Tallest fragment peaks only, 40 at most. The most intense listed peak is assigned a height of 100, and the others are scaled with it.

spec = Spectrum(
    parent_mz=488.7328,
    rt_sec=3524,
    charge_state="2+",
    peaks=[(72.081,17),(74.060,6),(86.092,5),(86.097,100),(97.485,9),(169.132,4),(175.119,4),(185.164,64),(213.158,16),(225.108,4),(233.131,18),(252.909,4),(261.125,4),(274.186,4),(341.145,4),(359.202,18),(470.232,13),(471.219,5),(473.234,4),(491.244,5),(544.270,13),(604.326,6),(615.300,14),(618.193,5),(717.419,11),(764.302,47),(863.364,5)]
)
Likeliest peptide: IVC[+45.9877]AGPNEK, confident
Molecular formula: C40H69N11O13S2
Theoretical neutral mass: 975.4518 Da
Precursor mass error: -0.7 ppm
Source protein: Glutathione reductase (GLR1, P41921)
Residues: 426-434
Annotation:
m/z 72.081: V immonium
m/z 86.097: L/I immonium
m/z 185.164: a2
m/z 213.158: b2
m/z 341.145: internal PNE
m/z 544.270: y5
m/z 615.300: y6
m/z 764.302: y7
m/z 863.364: y8

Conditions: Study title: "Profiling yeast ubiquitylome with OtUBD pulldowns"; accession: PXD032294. The material is from Saccharomyces cerevisiae. The sample: material: whole cell lysate, affinity pulldown eluate; medium: YPD; time: mid-exponential phase. Protease used: trypsin. Instrument | Q Exactive.